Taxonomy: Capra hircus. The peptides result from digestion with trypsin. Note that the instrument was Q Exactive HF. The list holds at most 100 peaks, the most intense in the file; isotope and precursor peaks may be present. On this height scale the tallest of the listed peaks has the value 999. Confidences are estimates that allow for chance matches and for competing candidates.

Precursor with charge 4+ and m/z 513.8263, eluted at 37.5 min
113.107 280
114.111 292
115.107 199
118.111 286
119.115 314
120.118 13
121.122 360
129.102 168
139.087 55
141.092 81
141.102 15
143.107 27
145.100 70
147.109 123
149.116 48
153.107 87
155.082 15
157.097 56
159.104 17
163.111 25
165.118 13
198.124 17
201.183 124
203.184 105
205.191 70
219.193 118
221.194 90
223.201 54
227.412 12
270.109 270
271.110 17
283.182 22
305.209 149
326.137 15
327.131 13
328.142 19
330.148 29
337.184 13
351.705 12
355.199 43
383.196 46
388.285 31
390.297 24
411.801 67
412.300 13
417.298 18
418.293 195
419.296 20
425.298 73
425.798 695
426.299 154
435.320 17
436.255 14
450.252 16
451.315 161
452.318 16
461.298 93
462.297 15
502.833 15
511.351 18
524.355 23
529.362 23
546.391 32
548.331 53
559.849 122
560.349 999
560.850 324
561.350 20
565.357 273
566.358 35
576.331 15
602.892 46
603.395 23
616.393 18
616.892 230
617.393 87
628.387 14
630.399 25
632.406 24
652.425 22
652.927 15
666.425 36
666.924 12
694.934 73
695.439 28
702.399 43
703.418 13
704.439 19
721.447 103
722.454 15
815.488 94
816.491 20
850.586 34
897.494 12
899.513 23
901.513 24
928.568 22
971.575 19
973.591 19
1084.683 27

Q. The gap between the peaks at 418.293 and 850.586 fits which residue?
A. Gap 432.293: lysine (K) with an iTRAQ 8-plex tag, residue mass 432.300.

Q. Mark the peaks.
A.
| m/z | ion |
|---|---|
| 560.35 | b5++ |
| 425.80 | b2++ |
| 121.12 | tag reporter |
| 560.85 | b5++ iso1 |
| 119.12 | tag reporter |
| 114.11 | tag reporter |
| 118.11 | tag reporter |
| 113.11 | tag reporter |
| 565.36 | y2+ |
| 270.11 | internal PGD |
| 616.89 | b6++ |
| 115.11 | tag reporter |
| 418.29 | b1+ |
| 129.10 | internal VG-CO |
| 451.32 | y1+ |
| 426.30 | b2++ iso1 |
| 305.21 | whole tag |
| 721.45 | y4+ |
| 617.39 | b6++ iso1 |
| 694.93 | b8++ |
| 157.10 | internal VG |
| 548.33 | y2-NH3+ |
| 702.40 | internal K(itraq8)PGD |
| 666.43 | b7++ |
| 566.36 | y2+ iso1 |
| 850.59 | b2+ |
| 695.44 | b8++ iso1 |
| 390.30 | a1+ |
| 283.18 | y2++ |
| 419.30 | b1+ iso1 |
| 561.35 | b5++ iso2 |
| 271.11 | internal PGD iso1 |
| 452.32 | y1+ iso1 |
| 722.45 | y4+ iso1 |
| 502.83 | b4++ |
| 155.08 | internal PG |
| 120.12 | tag reporter |
| 666.92 | b7++ iso1 |

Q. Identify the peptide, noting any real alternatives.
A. (itraq8)-LK(itraq8)PGDLVGVNK(itraq8)
Certainty: 99%

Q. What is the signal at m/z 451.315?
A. It is y1+ at m/z 451.315: the last residue (K), charge 1+.

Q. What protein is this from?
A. Proteasome 26S subunit, ATPase 3 (PSMC3, A0A452E356), residues 148 to 158.